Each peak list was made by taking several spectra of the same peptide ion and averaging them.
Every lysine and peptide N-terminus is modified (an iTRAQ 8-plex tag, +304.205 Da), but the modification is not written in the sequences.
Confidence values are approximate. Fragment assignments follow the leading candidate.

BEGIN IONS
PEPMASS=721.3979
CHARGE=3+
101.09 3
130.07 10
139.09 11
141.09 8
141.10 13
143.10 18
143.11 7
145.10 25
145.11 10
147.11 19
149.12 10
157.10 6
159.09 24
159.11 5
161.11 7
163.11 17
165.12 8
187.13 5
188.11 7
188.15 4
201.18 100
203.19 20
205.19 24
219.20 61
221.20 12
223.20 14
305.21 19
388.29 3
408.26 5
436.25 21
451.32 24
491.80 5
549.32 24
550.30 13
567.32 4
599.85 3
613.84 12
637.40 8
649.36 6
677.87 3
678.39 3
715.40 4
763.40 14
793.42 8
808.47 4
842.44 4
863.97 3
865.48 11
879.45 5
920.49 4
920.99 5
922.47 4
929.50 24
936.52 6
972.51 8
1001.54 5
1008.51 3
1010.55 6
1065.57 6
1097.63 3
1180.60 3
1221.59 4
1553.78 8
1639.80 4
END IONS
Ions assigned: 451.32 y1 +K, 637.40 y2 +W, 808.47 y4 +GN, 865.48 y5 +G, 936.52 y6 +A, 1065.57 y7 +E, 1180.60 y8 +D, 863.97 y10^2 +NK, 436.25 b1 +M, 550.30 b2 +N, 491.80 b3^2 +K, 1097.63 b4 +D, 549.32 b4^2, 613.84 b5^2 +E, 649.36 b6^2 +A, 677.87 b7^2 +G, 763.40 b9^2 +GN, 408.26 a1, 715.40 parent-18^3, 159.09 imm W, 305.21 intact tag
Proposed peptides:
#1 MNKDEAGGNWK: confident
Mods: only the fixed ones; Theoretical neutral mass: 2161.1718 Da; Share of listed intensity explained: 29%; Bonds covered: 9 of 10; Protein: UPF0337 protein YjbJ (yjbJ, P68206); Residues whose order the peaks leave open: G8-N9

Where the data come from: The sample comes from Escherichia coli. Fragment ions were generated by HCD.